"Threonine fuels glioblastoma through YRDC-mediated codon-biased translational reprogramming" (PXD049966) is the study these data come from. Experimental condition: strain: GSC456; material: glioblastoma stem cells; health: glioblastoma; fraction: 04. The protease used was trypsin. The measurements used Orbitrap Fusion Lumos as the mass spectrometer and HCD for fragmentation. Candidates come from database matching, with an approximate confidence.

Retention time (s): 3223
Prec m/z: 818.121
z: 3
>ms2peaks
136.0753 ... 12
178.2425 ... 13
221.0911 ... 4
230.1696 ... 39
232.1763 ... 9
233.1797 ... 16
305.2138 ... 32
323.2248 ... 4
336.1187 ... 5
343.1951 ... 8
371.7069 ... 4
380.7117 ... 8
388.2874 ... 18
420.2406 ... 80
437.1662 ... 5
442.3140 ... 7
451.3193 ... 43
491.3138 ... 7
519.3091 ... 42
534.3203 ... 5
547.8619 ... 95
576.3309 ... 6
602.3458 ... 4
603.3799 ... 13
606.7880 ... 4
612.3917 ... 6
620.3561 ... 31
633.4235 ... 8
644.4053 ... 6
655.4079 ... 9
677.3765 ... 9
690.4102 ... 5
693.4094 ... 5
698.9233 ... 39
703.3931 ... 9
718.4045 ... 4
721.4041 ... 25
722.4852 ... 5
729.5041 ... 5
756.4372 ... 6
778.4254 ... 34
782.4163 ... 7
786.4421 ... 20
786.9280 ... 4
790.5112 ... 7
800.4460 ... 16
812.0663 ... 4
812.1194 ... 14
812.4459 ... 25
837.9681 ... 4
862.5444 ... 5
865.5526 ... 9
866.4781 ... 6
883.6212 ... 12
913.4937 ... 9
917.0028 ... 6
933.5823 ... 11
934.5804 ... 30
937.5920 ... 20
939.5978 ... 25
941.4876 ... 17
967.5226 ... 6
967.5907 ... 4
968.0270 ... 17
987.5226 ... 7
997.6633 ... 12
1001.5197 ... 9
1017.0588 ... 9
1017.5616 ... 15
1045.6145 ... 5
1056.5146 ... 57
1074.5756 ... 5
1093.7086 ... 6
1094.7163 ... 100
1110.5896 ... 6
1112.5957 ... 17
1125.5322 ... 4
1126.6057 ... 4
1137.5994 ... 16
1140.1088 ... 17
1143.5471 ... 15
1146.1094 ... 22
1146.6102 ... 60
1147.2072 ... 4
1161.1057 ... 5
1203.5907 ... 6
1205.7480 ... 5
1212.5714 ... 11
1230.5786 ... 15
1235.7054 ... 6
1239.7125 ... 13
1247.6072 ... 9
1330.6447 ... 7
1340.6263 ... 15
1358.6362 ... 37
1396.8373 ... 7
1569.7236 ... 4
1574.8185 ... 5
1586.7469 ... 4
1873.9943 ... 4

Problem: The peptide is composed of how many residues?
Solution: 14 residues long.

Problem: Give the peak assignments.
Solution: {"y4": 1094.72, "y4^2+": 547.86, "b1": 420.24, "b7": 1056.51, "y1": 451.32, "b2": 519.31, "y7^2+": 698.92, "b10": 1358.64, "b5": 778.43, "intact tag": 305.21, "b3": 620.36, "b4": 721.40, "parent-NH3^3+": 812.45, "b6": 941.49, "y13^2+ iso1": 1017.56, "b8": 1143.55, "b10-H2O": 1340.63, "b9": 1230.58, "parent-H2O^3+": 812.12, "y5-NH3^2+": 603.38, "y3": 997.66, "y2": 883.62, "immonium Y": 136.08, "b9-H2O": 1212.57, "b13^2+": 1001.52, "b4-H2O": 703.39, "a6": 913.49, "y6^2+": 655.41, "y13^2+": 1017.06, "a10": 1330.64, "y7": 1396.84, "y2^2+": 442.31, "a2": 491.31, "y8^2+": 756.44, "y11^2+": 917.00, "y10^2+": 866.48, "y12^2+": 967.52, "internal PNK(+304.21)": 644.41, "y5-NH3": 1205.75, "internal TGYD": 437.17, "internal GYD": 336.12, "a4": 693.41, "y7-NH3^2+": 690.41, "internal GY": 221.09, "b8-H2O": 1125.53, "b3-H2O": 602.35, "b12": 1569.72, "y9^2+": 837.97}

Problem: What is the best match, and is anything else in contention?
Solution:
1. (+304.21)-DVTTGYDSSQPNK(+304.21)K(+304.21) (0.99)

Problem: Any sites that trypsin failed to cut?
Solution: Number missed: 1, directly after K13.

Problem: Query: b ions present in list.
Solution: b1, b2, b3, b4, b5, b6, b7, b8, b9, b10, b12 and b13.

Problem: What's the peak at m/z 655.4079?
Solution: The ion observed at m/z 655.4079 is y6^2+. It represents the last 6 residues (SQPNKK), charge 2+.

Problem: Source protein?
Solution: Glucose 1,6-bisphosphate synthase (PGM2L1, Q6PCE3), residues 530 to 543.